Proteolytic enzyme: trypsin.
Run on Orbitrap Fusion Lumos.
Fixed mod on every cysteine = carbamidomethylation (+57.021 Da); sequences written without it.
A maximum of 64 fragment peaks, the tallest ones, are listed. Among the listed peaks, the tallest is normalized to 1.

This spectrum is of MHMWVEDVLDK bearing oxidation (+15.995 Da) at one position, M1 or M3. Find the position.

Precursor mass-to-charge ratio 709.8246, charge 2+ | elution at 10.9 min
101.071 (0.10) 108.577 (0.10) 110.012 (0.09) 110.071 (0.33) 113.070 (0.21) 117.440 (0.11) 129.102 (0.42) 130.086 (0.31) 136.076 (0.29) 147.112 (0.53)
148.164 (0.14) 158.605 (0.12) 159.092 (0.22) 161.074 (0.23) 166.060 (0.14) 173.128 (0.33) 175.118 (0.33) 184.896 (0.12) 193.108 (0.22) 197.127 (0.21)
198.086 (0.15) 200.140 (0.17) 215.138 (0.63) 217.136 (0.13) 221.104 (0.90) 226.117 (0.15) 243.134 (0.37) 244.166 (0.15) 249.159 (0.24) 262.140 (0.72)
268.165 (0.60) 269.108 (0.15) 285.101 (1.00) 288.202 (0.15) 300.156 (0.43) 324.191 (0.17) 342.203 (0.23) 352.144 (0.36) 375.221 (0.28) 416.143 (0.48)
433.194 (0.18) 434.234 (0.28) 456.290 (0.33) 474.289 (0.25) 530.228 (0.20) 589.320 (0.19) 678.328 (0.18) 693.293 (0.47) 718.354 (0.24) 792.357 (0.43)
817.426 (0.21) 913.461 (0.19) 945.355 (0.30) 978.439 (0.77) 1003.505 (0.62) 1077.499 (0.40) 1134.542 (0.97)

Modification site M1, peptide M(+15.99)HMWVEDVLDK. Localization to M1 is in line with b2 at 285.101 and y9 at 1134.542; localization to M3 is not.

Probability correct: 99%
Marked peaks: 110.071: immonium H | 129.102: y1-H2O | 130.086: y1-NH3 | 147.112: y1 | 159.092: immonium W | 221.104: b2-CH4SO | 262.140: y2 | 285.101: b2 | 352.144: b3-CH4SO | 375.221: y3 | 416.143: b3 | 474.289: y4 | 589.320: y5 | 718.354: y6 | 817.426: y7 | 945.355: b7 | 1003.505: y8 | 1134.542: y9